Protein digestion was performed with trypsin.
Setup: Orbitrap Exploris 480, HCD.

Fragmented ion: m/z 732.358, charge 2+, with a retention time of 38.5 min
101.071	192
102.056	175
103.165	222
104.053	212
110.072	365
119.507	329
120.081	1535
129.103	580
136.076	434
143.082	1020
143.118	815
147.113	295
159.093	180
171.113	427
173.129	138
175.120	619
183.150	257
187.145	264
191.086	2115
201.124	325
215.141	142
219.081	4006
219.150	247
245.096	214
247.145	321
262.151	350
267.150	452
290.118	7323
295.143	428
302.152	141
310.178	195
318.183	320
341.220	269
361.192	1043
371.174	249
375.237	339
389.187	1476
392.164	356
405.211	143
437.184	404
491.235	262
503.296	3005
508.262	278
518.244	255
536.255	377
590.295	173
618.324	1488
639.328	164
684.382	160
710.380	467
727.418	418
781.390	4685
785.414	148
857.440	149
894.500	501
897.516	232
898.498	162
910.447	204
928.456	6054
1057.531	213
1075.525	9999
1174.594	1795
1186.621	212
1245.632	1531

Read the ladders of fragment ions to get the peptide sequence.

The precursor ion (m/z 732.358, charge 2+) has a neutral mass of 1462.701 Da.

Stepping through the y ions from the C-terminus, beginning from water plus a proton (19.018):
y1 175.120: +156.102 = R
y2 262.151: +87.031 = S
y3 375.237: +113.086 = L/I
y? 503.296: +128.059 = a mass that would fit Q, or A + G
y? 618.324: +115.028 = D
y? 781.390: +163.066 = Y
y? 928.456: +147.066 = F
y? 1075.525: +147.069 = F
y? 1174.594: +99.069 = V
y? 1245.632: +71.038 = A
Final y -> MH+: 218.08 = a mass that would fit A + M(+15.99), or M + S

Beginning at a proton (1.007), read the b ions from the N-terminus:
b2 219.081: +218.074 = a mass that would fit A + M(+15.99), or M + S
b3 290.118: +71.037 = A
b4 389.187: +99.069 = V
b5 536.255: +147.068 = F

These singly charged ions give only part of the sequence: [218.074]AVFFYD[128.059]LSR. L = Leu or Ile.

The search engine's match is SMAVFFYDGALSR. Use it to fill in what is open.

218.074 = SM (calculated 218.073)
128.059 = GA (calculated 128.059)
Whole peptide: calculated 1462.691 Da, measured 1462.701.

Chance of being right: 99%
Assigned peaks: imm M at 104.053; imm F at 120.081; imm Y at 136.076; int(AV-CO) at 143.118; int(AV) at 171.113; int(LS-CO) at 173.129; y1 at 175.120; a2 at 191.086; int(LS) at 201.124; b2 at 219.081; int(VF-CO) at 219.150; int(VF) at 247.145; y2 at 262.151; int(FF-CO) at 267.150; b3 at 290.118; int(FF) at 295.143; int(MAV) at 302.152; int(AVF) at 318.183; a4 at 361.192; b4-H2O at 371.174; y3 at 375.237; b4 at 389.187; y5 at 503.296; a5 at 508.262; b5-H2O at 518.244; b5 at 536.255; y6 at 618.324; y7 at 781.390; y8-H2O at 910.447; y8 at 928.456; y9 at 1075.525; y10 at 1174.594; y11 at 1245.632